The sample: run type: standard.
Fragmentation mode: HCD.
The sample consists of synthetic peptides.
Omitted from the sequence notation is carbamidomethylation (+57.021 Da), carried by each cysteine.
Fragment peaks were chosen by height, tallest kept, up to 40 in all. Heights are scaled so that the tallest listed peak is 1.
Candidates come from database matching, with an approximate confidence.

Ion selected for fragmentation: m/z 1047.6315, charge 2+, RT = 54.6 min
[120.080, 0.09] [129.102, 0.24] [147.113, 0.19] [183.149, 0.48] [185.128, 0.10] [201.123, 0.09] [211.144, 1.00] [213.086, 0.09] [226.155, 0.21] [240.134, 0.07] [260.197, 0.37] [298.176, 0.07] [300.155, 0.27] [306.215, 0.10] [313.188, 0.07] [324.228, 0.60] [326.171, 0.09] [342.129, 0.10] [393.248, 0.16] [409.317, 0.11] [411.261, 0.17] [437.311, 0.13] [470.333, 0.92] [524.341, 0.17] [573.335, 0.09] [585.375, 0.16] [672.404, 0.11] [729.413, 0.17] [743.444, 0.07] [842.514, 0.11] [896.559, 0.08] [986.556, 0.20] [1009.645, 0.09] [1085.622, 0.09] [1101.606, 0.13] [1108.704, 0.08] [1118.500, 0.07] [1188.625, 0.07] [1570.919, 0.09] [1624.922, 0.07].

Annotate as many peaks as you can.
y1 +K (147.113), y2 +I (260.197), y4 +PL (470.333), y7 +GSD (729.413), y10 +GTV (986.556), y11 +V (1085.622), y15 (1570.919), b2 +LP (211.144), b3 +L (324.228), b4 +L (437.311), b5 +S (524.341), b8 +PKF (896.559), b9 +L (1009.645), b10 +V (1108.704), b16 (1624.922), y1-H2O (129.102), b3-H2O (306.215), a2 (183.149), a4 (409.317), int. LS (201.123), int. DP (213.086), int. PK (226.155), int. LSP (298.176), int. SPK (313.188), int. DPL (326.171), int. PLLS (411.261), int. PKFLV (585.375), F immonium (120.080)

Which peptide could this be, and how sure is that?
LPLLSPKFLVGTVGSDPLIK, 99%